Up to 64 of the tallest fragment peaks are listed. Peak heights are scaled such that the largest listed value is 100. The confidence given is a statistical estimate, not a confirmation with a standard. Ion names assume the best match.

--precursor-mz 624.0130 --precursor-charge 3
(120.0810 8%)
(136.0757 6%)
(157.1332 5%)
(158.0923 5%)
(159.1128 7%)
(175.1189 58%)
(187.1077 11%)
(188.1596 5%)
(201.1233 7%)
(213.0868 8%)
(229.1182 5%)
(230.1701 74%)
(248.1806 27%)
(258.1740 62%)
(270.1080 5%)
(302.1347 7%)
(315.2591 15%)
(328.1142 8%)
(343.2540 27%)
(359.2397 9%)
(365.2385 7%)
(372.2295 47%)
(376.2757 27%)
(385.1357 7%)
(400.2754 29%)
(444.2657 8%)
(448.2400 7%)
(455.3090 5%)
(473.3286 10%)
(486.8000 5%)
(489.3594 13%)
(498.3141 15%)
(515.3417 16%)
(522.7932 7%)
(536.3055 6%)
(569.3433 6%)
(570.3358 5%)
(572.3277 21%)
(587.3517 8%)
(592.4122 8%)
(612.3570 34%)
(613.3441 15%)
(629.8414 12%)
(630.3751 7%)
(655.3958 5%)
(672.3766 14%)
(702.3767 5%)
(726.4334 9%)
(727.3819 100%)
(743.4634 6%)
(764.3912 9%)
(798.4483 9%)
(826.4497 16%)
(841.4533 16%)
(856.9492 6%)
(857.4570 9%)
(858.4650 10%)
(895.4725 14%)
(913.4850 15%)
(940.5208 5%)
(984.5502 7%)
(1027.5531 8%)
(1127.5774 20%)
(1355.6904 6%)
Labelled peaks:
- 175.1189: y1
- 515.3417: y4
- 258.1740: y4 2+
- 372.2295: y6 2+
- 522.7932: y9 2+
- 572.3277: y10 2+
- 629.8414: y11 2+
- 764.3912: y14 2+
- 343.2540: b1
- 400.2754: b2
- 612.3570: b4
- 727.3819: b5
- 826.4497: b6
- 913.4850: b7
- 1127.5774: b9
- 1355.6904: b11
- 158.0923: y1-NH3
- 498.3141: y4-NH3
- 613.3441: y5-NH3
- 841.4533: y7-NH3
- 940.5208: y8-NH3
- 1027.5531: y9-NH3
- 895.4725: b7-H2O
- 315.2591: a1
- 159.1128: internal VS-CO
- 187.1077: internal VS
- 201.1233: internal DI-CO
- 213.0868: internal PD
- 229.1182: internal DI
- 270.1080: internal GPD
- 302.1347: internal DVS
- 328.1142: internal PDD
- 385.1357: internal GPDD
- 230.1701: tag ion
Shortlist:
1. (tmt)-LGPDDVSVDIDAIRR | 99%
Elemental formula: C77[13C]4H137N22[15N]O27
Calculated mass: 1869.0159 Da
Precursor error: +0.7 ppm
Bond coverage: 9 of 14
Source protein: Ubiquitin-protein ligase E3A (UBE3A, Q05086)
Protein positions: 227-241

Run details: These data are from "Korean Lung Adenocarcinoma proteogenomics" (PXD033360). Origin (species): Homo sapiens. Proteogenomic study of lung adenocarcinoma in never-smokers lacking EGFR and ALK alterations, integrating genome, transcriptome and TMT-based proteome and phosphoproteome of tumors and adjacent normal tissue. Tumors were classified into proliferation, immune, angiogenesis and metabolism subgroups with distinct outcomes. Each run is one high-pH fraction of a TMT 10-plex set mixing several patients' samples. Proteolysis was carried out with trypsin. Spectra were acquired by HCD fragmentation; the instrument was Q Exactive.